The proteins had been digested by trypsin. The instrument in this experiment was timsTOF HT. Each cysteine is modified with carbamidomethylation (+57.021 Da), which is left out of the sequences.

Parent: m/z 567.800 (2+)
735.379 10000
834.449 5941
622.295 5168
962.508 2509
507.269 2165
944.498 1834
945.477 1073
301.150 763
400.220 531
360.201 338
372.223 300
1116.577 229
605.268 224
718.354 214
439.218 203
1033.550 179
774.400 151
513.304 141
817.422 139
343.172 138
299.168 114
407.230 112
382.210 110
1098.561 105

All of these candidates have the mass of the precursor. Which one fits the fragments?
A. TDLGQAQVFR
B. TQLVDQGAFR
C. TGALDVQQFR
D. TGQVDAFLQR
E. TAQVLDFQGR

The answer is TAQVLDFQGR, option E. The b and y ion matches total 1 for A, 1 for B, 1 for C, 1 for D and 10 for E.

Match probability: 99%
Fragment annotation:
| m/z | ion |
|---|---|
| 301.15 | b3 |
| 343.17 | y3-NH3 |
| 360.20 | y3 |
| 372.22 | a4 |
| 382.21 | b4-H2O |
| 400.22 | b4 |
| 507.27 | y4 |
| 513.30 | b5 |
| 605.27 | y5-NH3 |
| 622.30 | y5 |
| 718.35 | y6-NH3 |
| 735.38 | y6 |
| 817.42 | y7-NH3 |
| 834.45 | y7 |
| 944.50 | y8-H2O |
| 945.48 | y8-NH3 |
| 962.51 | y8 |
| 1033.55 | y9 |